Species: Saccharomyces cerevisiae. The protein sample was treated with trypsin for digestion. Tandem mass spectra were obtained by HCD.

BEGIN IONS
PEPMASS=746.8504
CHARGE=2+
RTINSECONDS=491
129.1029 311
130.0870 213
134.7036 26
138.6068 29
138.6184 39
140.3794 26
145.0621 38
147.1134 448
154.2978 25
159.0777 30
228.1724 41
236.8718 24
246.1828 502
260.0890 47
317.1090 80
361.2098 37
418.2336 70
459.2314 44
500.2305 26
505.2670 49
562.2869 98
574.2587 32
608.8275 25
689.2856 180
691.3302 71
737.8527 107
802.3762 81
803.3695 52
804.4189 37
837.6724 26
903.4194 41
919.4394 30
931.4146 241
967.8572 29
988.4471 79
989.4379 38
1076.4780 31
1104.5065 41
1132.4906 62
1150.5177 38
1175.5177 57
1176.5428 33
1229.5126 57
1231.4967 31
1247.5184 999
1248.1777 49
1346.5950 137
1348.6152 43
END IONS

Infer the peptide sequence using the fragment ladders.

The neutral mass is 1491.686 Da for the 2+ precursor at m/z 746.8504.

y ladder (C-terminus first), start = water + proton (19.018):
y1 147.1134: +128.0956 = K
y2 246.1828: +99.0694 = V
y3 361.2098: +115.0270 = D
y4 418.2336: +57.0238 = G
y5 505.2670: +87.0334 = S
y6 562.2869: +57.0199 = G
y7 691.3302: +129.0433 = E
y8 804.4189: +113.0887 = L/I
y9 919.4394: +115.0205 = D
Going from the last y ion to the whole peptide (MH+): 573.25 = a gap, left open

The b ions, taken from the N-terminus, build up from a proton (1.007):
b2 145.0621: +144.0548 = a gap that fits G + S (order open)
b ion 459.2314: +314.1693 = a gap that fits K + W (order open)
b ion 574.2587: +115.0273 = D
b ion 689.2856: +115.0269 = D
b ion 802.3762: +113.0906 = L/I
b ion 931.4146: +129.0384 = E
b ion 988.4471: +57.0325 = G
b ion 1132.4906: +144.0435 = a gap that fits G + S (order open)
b ion 1247.5184: +115.0278 = D
b ion 1346.5950: +99.0766 = V
End of the b ladder to MH+ - H2O: 128.09 = K

Result: <144.0548><314.1693>DDLEGSGDVK, incomplete where a mass is shown. Leu and Ile weigh the same, so both are written L.

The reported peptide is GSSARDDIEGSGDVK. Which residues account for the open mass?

144.0548 = GS (calculated 144.053)
314.1693 = SAR (calculated 314.170)
Total: 1491.680 Da calculated, 1491.686 Da from the precursor.

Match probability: 99%
Marked peaks: 129.10 is y1-H2O, 130.09 is y1-NH3, 145.06 is b2, 147.11 is y1, 159.08 is int. SA, 228.17 is y2-H2O, 246.18 is y2, 260.09 is int. SGD, 317.11 is int. GSGD, 361.21 is y3, 418.23 is y4, 459.23 is b5, 505.27 is y5, 562.29 is y6, 574.26 is b6, 689.29 is b7, 691.33 is y7, 737.85 is parent-H2O++, 802.38 is b8, 804.42 is y8, 903.42 is a9, 919.44 is y9, 931.41 is b9, 988.45 is b10, 1132.49 is b12, 1229.51 is b13-H2O, 1247.52 is b13, 1346.60 is b14, 1348.62 is y13